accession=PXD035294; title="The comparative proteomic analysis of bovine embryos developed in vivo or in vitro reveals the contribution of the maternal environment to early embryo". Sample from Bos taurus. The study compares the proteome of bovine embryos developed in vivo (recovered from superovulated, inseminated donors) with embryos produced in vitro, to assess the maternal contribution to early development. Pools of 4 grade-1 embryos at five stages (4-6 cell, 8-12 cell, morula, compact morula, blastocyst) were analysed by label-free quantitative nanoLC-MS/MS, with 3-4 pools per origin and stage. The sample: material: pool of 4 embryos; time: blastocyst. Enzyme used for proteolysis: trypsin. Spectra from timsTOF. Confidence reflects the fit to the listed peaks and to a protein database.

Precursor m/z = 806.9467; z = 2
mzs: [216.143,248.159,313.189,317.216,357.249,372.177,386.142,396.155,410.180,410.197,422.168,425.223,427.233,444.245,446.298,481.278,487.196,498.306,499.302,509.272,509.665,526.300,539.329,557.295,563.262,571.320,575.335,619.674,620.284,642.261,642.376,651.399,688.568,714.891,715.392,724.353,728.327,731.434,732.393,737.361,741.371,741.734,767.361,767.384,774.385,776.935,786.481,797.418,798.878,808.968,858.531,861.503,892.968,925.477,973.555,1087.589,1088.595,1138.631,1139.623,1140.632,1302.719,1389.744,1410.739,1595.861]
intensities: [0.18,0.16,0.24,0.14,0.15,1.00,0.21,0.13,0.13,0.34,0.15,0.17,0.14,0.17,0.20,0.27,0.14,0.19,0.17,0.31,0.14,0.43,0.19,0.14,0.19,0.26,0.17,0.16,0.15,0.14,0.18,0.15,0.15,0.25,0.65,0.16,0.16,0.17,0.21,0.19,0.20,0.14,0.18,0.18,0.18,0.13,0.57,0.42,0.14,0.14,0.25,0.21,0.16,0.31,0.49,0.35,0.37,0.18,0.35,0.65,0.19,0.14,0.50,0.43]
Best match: AIQNVNDGILEVLSK
Assignment confidence: confident
Competing matches: nothing close
PTMs: none
Molecular formula: C70H121N19O24
Observed mass: 1611.879 Da
Residues whose order the peaks leave open: A1-I2, G8-I9, V12-K15
Labelled peaks:
313.189,b3
427.233,b4
446.298,y4
498.306,a5
509.272,b5-NH3
526.300,b5
575.335,y5
714.891,y13²⁺
737.361,b7-H2O
858.531,y8
925.477,b9
973.555,y9
1087.589,y10
1088.595,y10+i